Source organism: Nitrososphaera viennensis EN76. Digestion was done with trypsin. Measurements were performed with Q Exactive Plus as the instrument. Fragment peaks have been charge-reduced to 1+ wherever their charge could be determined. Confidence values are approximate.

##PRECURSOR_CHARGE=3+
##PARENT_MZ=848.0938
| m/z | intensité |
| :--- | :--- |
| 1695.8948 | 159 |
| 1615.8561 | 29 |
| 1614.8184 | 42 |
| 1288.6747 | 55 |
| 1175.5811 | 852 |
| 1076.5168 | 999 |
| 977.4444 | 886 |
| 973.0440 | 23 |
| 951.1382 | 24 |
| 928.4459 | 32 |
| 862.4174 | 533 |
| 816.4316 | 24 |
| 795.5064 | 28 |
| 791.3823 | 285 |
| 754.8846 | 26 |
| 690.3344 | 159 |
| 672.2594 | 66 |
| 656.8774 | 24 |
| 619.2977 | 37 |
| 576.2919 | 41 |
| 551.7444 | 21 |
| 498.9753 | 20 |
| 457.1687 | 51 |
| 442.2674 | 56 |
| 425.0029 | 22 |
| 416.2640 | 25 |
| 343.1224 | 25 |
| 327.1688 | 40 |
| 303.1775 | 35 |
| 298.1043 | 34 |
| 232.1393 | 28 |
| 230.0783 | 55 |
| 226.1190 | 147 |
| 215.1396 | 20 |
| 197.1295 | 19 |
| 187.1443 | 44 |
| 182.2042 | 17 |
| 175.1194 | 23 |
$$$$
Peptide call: [Acetyl]-ADNNNTKKPQTIVVDATNC[Carbamidomethyl]IAGR
Certainty: 99%
Elemental formula: C104H176N34O38S; Precursor mass error: -0.4 ppm; Protein: Large ribosomal subunit protein uL13 (rpl13p, A0A060HEZ5); Location: 2-24; Protein's organism: Nitrososphaera viennensis; Measured neutral mass: 2541.260 Da; Residues the ladder does not order: A1-N3, N5-T6, P9-T11
Marked peaks: y1+ (175.1194); int. TI-CO (187.1443); int. TI-H2O (197.1295); int. TI (215.1396); int. PQ (226.1190); int. DN (230.0783); y2+ (232.1393); y3+ (303.1775); int. PQT (327.1688); b3+ (343.1224); y4+ (416.2640); int. QTIV (442.2674); b4+ (457.1687); y5+ (576.2919); b11-NH3++ (619.2977); b6+ (672.2594); y6+ (690.3344); y7+ (791.3823); y8+ (862.4174); b8+ (928.4459); y9+ (977.4444); y10+ (1076.5168); y11+ (1175.5811); y12+ (1288.6747); y15+ (1614.8184)